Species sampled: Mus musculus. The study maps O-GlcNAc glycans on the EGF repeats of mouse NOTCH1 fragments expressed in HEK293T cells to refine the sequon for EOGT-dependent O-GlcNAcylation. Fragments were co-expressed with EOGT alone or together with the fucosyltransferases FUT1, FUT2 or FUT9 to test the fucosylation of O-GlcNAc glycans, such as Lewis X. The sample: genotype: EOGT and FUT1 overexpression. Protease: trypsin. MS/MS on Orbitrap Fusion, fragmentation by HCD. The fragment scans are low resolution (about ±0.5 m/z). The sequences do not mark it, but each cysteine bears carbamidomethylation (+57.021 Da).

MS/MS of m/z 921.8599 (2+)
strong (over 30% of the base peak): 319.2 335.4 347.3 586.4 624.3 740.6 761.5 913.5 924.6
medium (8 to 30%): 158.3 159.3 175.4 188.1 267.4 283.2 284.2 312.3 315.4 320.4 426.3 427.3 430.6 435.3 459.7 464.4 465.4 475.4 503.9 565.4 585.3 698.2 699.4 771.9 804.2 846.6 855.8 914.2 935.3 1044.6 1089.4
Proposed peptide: CWQTNTQYHCECR
Posterior probability: 99%
Modified residues: only the fixed ones | Chemical formula: C74H107N25O25S3 | Theoretical neutral mass: 1841.7032 Da | Share of listed intensity explained: 43% | Bond coverage: 8 of 12 | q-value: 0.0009 | Protein match: Neurogenic locus notch homolog protein 1 (Notch1, Q01705) | Protein's organism: Mus musculus | Measured neutral mass: 1841.705 Da | Stretches of unproven order: C1-W2, T4-Q7
Ions assigned:
y1-NH3 158.3
imm. W 159.3
y1 175.4
a2 319.2
y2 335.4
b2 347.3
y3 464.4
b3 475.4
y4 624.3
y5 761.5
y6 924.6